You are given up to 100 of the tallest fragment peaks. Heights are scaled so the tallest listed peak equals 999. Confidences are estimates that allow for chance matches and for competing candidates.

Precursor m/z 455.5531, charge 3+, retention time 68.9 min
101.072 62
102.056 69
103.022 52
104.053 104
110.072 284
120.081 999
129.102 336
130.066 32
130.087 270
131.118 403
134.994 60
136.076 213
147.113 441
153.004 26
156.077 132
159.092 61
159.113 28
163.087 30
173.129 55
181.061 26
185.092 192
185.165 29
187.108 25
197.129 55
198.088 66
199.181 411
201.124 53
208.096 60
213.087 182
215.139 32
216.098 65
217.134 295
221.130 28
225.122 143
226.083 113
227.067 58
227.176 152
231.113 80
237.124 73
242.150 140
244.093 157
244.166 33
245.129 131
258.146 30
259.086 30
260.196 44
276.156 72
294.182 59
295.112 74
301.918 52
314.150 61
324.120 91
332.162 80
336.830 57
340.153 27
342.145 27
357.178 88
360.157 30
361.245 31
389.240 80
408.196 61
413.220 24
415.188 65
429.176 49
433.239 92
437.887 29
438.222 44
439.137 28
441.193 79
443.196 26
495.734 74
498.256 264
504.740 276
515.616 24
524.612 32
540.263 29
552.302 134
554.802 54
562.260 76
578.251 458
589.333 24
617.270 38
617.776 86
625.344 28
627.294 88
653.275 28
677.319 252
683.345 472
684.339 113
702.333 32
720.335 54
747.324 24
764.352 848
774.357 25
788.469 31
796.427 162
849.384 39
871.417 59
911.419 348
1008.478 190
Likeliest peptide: LQDPFSVYRCH (prob. 0.99)
Modifications: none; Molecular formula: C61H89N17O17S; Theoretical neutral mass: 1363.6343 Da; Protein match: Succinate dehydrogenase [ubiquinone] iron-sulfur subunit, mitochondrial (Sdhb, Q9CQA3); Location: 236-246; Organism: Mus musculus; Order taken from the database: L1-Q2
Fragment ions:
101.07  immonium Q
110.07  immonium H
120.08  immonium F
136.08  immonium Y
156.08  y(1)
159.11  internal-SV-CO
185.09  internal-DP-CO
187.11  internal-SV
208.10  y(3)(2+)
213.09  internal-DP
216.10  internal-QD-CO
217.13  internal-PF-CO
225.12  b(2)-NH3
242.15  b(2)
244.09  internal-QD
245.13  internal-PF
259.09  y(2)
314.15  internal-PFS-H2O
332.16  internal-PFS
336.83  y(8)(3+)
340.15  b(3)-NH3
357.18  b(3)
360.16  internal-DPF
415.19  y(3)
495.73  y(8)-H2O(2+)
504.74  y(8)(2+)
562.26  y(9)(2+)
578.25  y(4)
617.78  y(10)-NH3(2+)
677.32  y(5)
747.32  y(6)-NH3
764.35  y(6)
911.42  y(7)
1008.48  y(8)

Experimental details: The sample originates from Mus musculus. Sample conditions: strain: C57BL/10J; extract: SDS lysate, MED FASP LysC and trypsin digest. The digesting enzyme was trypsin. Run on Q Exactive HF, fragmented with HCD.